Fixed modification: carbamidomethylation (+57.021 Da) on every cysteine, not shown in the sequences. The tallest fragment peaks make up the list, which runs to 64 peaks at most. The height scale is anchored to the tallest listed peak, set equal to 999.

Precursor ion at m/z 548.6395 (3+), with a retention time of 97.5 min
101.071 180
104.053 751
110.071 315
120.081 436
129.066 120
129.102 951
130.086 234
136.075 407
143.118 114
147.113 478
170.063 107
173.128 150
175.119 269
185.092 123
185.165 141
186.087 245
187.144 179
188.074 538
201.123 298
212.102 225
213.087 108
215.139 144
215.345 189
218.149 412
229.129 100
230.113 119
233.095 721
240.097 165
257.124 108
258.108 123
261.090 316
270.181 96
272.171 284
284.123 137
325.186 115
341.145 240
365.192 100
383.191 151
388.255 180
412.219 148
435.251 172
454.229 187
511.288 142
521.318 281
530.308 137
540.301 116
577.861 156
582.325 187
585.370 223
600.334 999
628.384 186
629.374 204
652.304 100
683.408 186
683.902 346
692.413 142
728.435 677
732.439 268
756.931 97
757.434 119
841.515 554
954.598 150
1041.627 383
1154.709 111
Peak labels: 147.113: y1; 218.149: y2; 388.255: y4; 600.334: y6; 728.435: y7; 841.515: y8; 954.598: y9; 1041.627: y10; 521.318: y10(2+); 1154.709: y11; 577.861: y11(2+); 628.384: y12(2+); 692.413: y13(2+); 756.931: y14(2+); 261.090: b2; 129.102: y1-H2O; 130.086: y1-NH3; 201.123: y2-NH3; 582.325: y6-H2O; 683.408: y13-H2O(2+); 683.902: y13-NH3(2+); 233.095: a2; 185.092: int. PD-CO; 187.144: int. TL-CO; 212.102: int. QT-H2O; 213.087: int. PD; 215.139: int. TL; 230.113: int. QT; 240.097: int. EQ-H2O; 258.108: int. EQ; 284.123: int. PDA; 383.191: int. PDAV; 412.219: int. KPDA; 454.229: int. PDAVA; 101.071: imm(Q); 104.053: imm(M); 757.434: y14(2+) M+1
Assignment: MEQTLSIIKPDAVAK
Assignment confidence: 0.99
Next best: -
Mods: none
Chemical formula: C72H126N18O23S
Theoretical neutral mass: 1642.8964 Da
Share of listed intensity explained: 67%
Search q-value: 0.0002
Stretches of unproven order: P10-D11, A12-V13

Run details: Recorded for this sample: organism: microbial mat metagenome (Epsilon- and Gammaproteobacteria); material: filamentous microbial biofilm; setting: shallow-water marine gas vent, about 3 m depth; extract: total protein, Laemmli buffer and urea, in-gel trypsin digest; method: label-free nanoLC-MS/MS, C18, Q Exactive HF, data-dependent acquisition. Cleaved with trypsin.